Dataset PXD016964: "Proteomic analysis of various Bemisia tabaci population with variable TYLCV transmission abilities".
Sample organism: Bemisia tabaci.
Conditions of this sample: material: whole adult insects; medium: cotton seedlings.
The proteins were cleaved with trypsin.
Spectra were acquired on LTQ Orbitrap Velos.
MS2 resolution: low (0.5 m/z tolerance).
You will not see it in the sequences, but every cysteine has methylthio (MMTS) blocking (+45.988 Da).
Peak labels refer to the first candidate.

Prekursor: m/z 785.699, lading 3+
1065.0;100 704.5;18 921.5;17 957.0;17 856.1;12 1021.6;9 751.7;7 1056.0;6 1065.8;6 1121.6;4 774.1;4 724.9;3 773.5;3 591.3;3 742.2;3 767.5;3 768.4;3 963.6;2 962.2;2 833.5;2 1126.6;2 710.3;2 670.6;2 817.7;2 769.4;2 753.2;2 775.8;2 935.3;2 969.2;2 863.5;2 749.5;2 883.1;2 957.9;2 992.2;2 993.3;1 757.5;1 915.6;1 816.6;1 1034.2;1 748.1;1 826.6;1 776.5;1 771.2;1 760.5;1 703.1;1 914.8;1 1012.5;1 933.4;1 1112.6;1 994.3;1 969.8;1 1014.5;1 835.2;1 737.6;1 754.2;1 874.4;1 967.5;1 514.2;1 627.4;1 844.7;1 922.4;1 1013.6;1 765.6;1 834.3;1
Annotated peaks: y18^2 at 1065.0; y6 at 704.5; y15^2 at 921.5; y16^2 at 957.0; y14^2 at 856.1; y17^2 at 1021.6; y18-H2O^2 at 1056.0; y19^2 at 1121.6; y12^2 at 724.9; y13-H2O^2 at 773.5; y5 at 591.3; y7 at 833.5; y7 M+1 at 834.3
Interpretation: LLSEAMFDYSTLEELWNSGK + a sodium ion in place of a proton (+21.982 Da) (site open) (0.90)
Protein match: Maternal protein exuperantia (BEMITA_LOCUS10617, A0A9P0AJI7)
Protein positions: 286-305
Measured neutral mass: 2354.075 Da